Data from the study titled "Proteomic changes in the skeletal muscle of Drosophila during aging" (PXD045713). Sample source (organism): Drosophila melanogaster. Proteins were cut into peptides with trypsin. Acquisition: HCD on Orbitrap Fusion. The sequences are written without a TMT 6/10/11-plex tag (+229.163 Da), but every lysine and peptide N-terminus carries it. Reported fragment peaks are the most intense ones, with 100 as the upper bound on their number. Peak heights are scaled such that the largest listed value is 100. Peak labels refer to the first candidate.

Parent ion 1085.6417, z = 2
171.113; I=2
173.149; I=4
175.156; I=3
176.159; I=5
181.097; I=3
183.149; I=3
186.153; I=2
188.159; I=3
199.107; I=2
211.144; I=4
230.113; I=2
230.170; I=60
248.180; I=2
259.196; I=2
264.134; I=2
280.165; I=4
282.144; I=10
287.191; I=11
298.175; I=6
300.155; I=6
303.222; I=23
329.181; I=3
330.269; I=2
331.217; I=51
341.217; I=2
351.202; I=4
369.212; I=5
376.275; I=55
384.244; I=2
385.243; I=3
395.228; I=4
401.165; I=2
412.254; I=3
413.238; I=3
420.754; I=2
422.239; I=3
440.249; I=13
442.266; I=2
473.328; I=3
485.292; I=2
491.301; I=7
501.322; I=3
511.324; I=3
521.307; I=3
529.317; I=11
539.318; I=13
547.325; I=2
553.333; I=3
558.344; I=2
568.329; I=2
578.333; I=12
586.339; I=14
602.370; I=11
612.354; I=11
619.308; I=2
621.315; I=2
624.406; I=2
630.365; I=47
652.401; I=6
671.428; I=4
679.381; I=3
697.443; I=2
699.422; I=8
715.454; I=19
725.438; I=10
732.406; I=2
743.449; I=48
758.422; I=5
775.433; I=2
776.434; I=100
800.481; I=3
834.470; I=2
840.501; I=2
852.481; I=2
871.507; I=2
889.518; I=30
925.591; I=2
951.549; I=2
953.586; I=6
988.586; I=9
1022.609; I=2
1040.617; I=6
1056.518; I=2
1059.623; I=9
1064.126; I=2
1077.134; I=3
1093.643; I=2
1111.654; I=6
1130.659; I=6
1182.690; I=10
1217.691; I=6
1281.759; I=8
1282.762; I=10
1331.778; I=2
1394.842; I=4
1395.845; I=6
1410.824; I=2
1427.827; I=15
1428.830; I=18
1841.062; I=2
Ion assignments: y1 +K 376.275, y2 +D 491.301, y3 +S 578.333, y4 +T 679.381, y5 +P 776.434, y6 +L 889.518, y7 +V 988.586, y8 +A 1059.623, y9 +A 1130.659, y10 +S 1217.691, y12 +PL 1427.827, b1 +T 331.217, b3 +PT 529.317, b4 +T 630.365, b5 +L 743.449, b6 +P 840.501, b7 +L 953.586, b8 +S 1040.617, b9 +A 1111.654, b10 +A 1182.690, b11 +V 1281.759, b12 +L 1394.842, y5-H2O 758.422, y6-H2O 871.507, y8-H2O++ 521.307, b4-H2O 612.354, b5-H2O 725.438, b8-H2O 1022.609, b9-H2O 1093.643, a1 303.222, a3 501.322, a4 602.370, a5 715.454, a7 925.591, prec-NH3++ 1077.134, int. AV 171.113, int. PT-H2O 181.097, int. LP-CO 183.149, int. PT 199.107, int. LP 211.144, int. SAA 230.113, int. PLS-H2O 280.165, int. PTT-H2O 282.144, int. PLS 298.175, int. PTT 300.155, int. SAAV 329.181, int. PLSA 369.212, int. PTSD 401.165, int. PTTL 413.238, int. PLSAA 440.249, int. PLSAAV 539.318, cleaved tag 230.170, b11 isotope 1282.762, b12 isotope 1395.845, y12 isotope 1428.830
What it could be:
- TPTTLPLSAAVLPTSDK (confidence 99%)
PTMs: only the fixed ones; Elemental formula: C92[13C]8H170N20[15N]2O30; Calculated monoisotopic mass: 2169.2662 Da; Bond coverage: 15 of 16; Protein: Ryanodine receptor (RyR, Q24498); Location: 1671-1687; Species: Drosophila melanogaster; Order not fixed by the main ion series: P2-T3